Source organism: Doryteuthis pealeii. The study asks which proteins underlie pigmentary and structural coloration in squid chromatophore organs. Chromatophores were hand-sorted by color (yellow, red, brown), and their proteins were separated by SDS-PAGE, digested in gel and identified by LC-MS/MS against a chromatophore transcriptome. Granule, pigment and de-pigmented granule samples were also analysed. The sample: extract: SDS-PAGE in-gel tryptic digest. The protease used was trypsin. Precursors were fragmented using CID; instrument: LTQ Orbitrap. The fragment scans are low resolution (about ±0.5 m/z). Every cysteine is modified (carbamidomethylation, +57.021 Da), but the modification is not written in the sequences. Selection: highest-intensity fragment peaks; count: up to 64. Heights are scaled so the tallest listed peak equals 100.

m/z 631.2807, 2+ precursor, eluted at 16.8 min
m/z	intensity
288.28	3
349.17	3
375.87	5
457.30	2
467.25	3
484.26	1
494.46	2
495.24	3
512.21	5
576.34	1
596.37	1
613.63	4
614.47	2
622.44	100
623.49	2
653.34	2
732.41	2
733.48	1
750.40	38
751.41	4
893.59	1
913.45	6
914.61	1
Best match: QGYYPGSNYGR
Reliability: 0.90
Formula: C56H76N16O18
Error: -4.4 ppm
Intensity explained: 88%
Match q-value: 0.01
Observed mass: 1260.547 Da
Order not shown by the fragments: Q1-Y3, P5-R11
Identified fragments: y7 at 750.40; y7²⁺ at 375.87; y8 at 913.45; y8²⁺ at 457.30; b3 at 349.17; b4 at 512.21; y7-H2O at 732.41; b4-NH3 at 495.24; precursor-H2O²⁺ at 622.44; y7 13C at 751.41; y8 13C at 914.61